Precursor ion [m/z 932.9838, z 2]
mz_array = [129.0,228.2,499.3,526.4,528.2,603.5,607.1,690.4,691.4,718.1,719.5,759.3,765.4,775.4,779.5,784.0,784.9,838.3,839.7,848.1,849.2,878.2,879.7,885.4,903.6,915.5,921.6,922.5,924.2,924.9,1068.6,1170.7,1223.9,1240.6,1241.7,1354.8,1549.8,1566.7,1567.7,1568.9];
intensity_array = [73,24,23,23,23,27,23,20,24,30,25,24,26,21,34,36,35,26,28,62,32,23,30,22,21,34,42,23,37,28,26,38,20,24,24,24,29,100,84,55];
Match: GIKPDNATFTTIISC(+57.02)AR
Confidence: 0.90
Modifications: carbamidomethylation on C15 | Calculated monoisotopic mass: 1863.9513 Da | Precursor mass error: +0.9 ppm | Bonds covered: 7 of 16 | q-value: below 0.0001 | Neutral mass: 1863.953 Da | Order not fixed by the main ion series: G1-I2, P4-D5, A7-T8, I12-R17
Peak assignments: 228.2 -> y2-18, 719.5 -> y6, 779.5 -> b8-18, 784.0 -> y14^2+, 848.1 -> y15^2+, 903.6 -> y8-18, 921.6 -> y8, 922.5 -> y8 13C, 924.2 -> parent-18^2+, 1068.6 -> y9, 1240.6 -> y11, 1241.7 -> b12-18, 1354.8 -> y12, 1549.8 -> y14-17, 1566.7 -> y14, 1567.7 -> y14 13C

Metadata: The sample was taken from Arabidopsis thaliana. The sample: treatment: CLE45 peptide; material: roots; dose: 20 nM; time: 3 h treatment; extract: anti-GFP immunoprecipitate, gel lane 15-250 kDa. The digestion used trypsin. Instrument = Orbitrap Fusion. Expect fragment mass errors of up to 0.5 m/z.